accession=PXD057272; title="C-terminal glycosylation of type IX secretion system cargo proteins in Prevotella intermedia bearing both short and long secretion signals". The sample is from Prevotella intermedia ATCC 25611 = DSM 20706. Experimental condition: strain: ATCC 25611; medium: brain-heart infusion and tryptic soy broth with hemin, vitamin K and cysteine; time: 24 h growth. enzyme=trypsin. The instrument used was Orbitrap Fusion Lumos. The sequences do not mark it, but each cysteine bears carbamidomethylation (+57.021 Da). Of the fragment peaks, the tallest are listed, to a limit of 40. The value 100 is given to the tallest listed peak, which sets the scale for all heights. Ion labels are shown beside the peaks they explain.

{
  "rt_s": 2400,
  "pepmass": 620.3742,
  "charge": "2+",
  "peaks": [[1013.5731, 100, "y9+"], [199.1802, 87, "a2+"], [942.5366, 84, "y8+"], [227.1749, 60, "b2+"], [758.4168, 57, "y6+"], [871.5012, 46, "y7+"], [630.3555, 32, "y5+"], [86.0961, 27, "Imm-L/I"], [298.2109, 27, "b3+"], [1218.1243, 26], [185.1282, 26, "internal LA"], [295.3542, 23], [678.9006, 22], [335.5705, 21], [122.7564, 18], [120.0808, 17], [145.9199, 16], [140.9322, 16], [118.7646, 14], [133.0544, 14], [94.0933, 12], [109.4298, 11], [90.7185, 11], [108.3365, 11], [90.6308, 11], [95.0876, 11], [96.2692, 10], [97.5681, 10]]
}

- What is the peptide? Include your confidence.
  LLAALQENIVR (0.99)